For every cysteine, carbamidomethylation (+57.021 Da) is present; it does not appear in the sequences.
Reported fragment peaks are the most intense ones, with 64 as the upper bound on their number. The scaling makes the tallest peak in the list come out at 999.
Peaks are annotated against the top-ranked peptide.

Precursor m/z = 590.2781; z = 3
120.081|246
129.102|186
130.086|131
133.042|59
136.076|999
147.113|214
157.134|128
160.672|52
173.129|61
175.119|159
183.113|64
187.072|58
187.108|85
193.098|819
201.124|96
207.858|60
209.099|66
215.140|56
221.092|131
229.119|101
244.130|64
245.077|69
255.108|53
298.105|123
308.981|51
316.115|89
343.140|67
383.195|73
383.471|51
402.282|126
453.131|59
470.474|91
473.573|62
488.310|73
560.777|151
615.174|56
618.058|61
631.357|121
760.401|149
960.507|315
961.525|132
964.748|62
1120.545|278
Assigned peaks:
y1 +R	175.119
y3 +KV	402.282
y5 +ND	631.357
y6 +E	760.401
y8 +SI	960.507
y9 +C	1120.545
y9²⁺	560.777
b2 +GY	221.092
a2	193.098
internal SI-CO	173.129
internal SI-H2O	183.113
internal DA	187.072
internal SI	201.124
internal DK	244.130
internal ED	245.077
internal EDA-H2O	298.105
internal EDA	316.115
imm(C(cam))	133.042
imm(Y)	136.076
Peptide call: GYEDAICSIENDKVR
Reliability: confident, 99%
Formula: C73H117N21O28S; Theoretical neutral mass: 1767.8098 Da; Precursor mass error: +1.5 ppm; Explained intensity: 64%; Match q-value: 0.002; Neutral mass: 1767.812 Da; Order not shown by the fragments: G1-Y2, E3-I6, S8-I9, N11-D12, K13-V14

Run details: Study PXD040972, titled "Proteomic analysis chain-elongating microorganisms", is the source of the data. The sample: organism: Clostridium kluyveri-dominated enrichment culture; material: cell pellet; medium: mineral medium. Digestion enzyme: trypsin. MS instrument: Q Exactive | fragmentation: HCD.